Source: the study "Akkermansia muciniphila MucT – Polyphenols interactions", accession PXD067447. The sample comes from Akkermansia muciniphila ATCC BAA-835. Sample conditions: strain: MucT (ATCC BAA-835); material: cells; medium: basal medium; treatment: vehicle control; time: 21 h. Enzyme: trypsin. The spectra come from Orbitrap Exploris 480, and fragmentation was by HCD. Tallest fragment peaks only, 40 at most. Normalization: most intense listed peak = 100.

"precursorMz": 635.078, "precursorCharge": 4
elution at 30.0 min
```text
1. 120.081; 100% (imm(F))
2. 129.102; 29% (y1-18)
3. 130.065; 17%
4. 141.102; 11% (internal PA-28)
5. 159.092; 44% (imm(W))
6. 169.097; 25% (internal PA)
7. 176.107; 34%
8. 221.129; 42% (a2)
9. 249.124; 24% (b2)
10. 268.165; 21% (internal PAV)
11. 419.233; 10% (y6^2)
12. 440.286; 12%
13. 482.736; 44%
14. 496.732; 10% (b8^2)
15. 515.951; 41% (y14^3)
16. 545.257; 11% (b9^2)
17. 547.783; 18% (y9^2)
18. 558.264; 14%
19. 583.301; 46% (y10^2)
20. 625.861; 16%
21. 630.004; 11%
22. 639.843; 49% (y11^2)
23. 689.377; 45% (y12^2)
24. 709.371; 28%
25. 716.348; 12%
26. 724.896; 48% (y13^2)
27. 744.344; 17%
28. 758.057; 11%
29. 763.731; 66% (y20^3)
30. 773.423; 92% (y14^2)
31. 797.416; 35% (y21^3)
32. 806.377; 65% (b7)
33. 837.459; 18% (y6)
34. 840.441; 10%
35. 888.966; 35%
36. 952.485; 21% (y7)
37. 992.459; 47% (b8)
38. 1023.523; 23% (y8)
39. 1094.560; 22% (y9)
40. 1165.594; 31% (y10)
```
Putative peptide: FTSARQDWPAVIAAADKYRENK, probability 99%
Modified residues: none; Share of listed intensity explained: 79%; Source protein: Tetratricopeptide TPR_2 repeat protein (Amuc_0544, B2UP12); Protein positions: 916-937; Species: Akkermansia muciniphila; Order not shown by the fragments: S3-D7, K17-K22